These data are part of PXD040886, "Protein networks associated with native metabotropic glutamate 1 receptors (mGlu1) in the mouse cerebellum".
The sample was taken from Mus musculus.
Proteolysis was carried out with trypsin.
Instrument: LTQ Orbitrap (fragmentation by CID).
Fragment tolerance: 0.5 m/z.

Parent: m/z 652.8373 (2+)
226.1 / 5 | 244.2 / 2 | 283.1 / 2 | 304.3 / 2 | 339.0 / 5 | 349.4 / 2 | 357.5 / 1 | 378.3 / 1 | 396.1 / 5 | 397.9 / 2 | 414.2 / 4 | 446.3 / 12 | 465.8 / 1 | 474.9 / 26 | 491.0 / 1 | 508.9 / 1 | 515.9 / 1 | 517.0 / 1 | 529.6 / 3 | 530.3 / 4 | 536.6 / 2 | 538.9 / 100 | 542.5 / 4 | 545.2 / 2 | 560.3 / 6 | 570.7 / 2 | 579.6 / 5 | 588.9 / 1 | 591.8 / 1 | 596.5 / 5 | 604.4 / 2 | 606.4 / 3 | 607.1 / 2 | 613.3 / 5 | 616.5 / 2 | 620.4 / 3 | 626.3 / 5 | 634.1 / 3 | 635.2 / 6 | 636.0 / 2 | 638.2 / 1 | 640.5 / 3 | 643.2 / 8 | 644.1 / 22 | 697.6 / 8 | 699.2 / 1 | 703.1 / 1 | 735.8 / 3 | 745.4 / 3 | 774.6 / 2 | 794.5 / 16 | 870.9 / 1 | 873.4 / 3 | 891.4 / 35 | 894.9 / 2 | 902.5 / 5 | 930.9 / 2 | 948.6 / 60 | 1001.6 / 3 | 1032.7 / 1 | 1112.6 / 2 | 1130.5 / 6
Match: LDKGPPHQQER [0.99]
Modified residues: none
Intensity explained: 72%
Cleavages seen: 9 of 10
Taxon: Mus musculus
Residues the ladder does not order: none
Labelled peaks:
226.1 / 5 (?) | 244.2 / 2 (?) | 283.1 / 2 (?) | 304.3 / 2 (?) | 339.0 / 5 (b3-H2O) | 349.4 / 2 (?) | 357.5 / 1 (?) | 378.3 / 1 (?) | 396.1 / 5 (b4-H2O) | 397.9 / 2 (?) | 414.2 / 4 (?) | 446.3 / 12 (y7^2+) | 465.8 / 1 (?) | 474.9 / 26 (y8^2+) | 491.0 / 1 (?) | 508.9 / 1 (?) | 515.9 / 1 (?) | 517.0 / 1 (?) | 529.6 / 3 (?) | 530.3 / 4 (?) | 536.6 / 2 (?) | 538.9 / 100 (y9^2+) | 542.5 / 4 (?) | 545.2 / 2 (?) | 560.3 / 6 (y4) | 570.7 / 2 (?) | 579.6 / 5 (?) | 588.9 / 1 (?) | 591.8 / 1 (?) | 596.5 / 5 (y10^2+) | 604.4 / 2 (?) | 606.4 / 3 (?) | 607.1 / 2 (?) | 613.3 / 5 (?) | 616.5 / 2 (?) | 620.4 / 3 (?) | 626.3 / 5 (?) | 634.1 / 3 (?) | 635.2 / 6 (?) | 636.0 / 2 (?) | 638.2 / 1 (?) | 640.5 / 3 (?) | 643.2 / 8 (?) | 644.1 / 22 (parent-H2O^2+) | 697.6 / 8 (y5) | 699.2 / 1 (?) | 703.1 / 1 (?) | 735.8 / 3 (?) | 745.4 / 3 (b7) | 774.6 / 2 (?) | 794.5 / 16 (y6) | 870.9 / 1 (?) | 873.4 / 3 (?) | 891.4 / 35 (y7) | 894.9 / 2 (?) | 902.5 / 5 (?) | 930.9 / 2 (?) | 948.6 / 60 (y8) | 1001.6 / 3 (b9) | 1032.7 / 1 (?) | 1112.6 / 2 (?) | 1130.5 / 6 (b10)